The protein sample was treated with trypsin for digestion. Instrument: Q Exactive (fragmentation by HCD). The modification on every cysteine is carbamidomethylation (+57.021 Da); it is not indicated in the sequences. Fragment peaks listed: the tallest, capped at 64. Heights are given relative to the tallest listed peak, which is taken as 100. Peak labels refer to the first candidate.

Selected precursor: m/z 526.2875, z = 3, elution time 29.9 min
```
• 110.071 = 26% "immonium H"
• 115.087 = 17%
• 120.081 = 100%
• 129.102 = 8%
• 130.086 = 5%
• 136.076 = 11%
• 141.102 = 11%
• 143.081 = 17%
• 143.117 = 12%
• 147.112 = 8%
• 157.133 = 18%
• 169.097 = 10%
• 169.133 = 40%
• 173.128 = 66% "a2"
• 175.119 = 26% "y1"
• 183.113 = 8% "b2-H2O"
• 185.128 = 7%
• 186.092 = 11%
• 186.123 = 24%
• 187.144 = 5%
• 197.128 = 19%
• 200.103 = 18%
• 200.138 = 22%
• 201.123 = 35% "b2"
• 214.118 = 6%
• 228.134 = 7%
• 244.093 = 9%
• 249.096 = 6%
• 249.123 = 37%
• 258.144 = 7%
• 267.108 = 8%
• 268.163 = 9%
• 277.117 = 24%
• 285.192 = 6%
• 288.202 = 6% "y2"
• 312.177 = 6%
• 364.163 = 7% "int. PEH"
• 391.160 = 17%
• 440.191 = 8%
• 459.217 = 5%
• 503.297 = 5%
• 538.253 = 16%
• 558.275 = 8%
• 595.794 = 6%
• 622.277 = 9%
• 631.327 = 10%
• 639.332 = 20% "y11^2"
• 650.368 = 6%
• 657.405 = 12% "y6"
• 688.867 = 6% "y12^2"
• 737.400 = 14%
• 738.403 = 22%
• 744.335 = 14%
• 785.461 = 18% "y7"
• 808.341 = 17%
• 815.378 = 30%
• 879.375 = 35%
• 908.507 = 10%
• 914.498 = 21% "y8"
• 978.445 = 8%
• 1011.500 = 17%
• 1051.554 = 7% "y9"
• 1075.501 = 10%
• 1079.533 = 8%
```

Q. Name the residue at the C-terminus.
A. Arginine, written R.

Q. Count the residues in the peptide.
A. It has 14 residues.

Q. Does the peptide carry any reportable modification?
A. Modifications to report: none.

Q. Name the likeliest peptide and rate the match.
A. SLVPEHEQGAQLLR (0.99)

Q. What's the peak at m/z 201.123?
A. m/z 201.123 is b2: the first 2 residues (SL), charge 1+.

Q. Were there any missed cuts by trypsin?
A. None were missed.

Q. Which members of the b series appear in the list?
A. b2.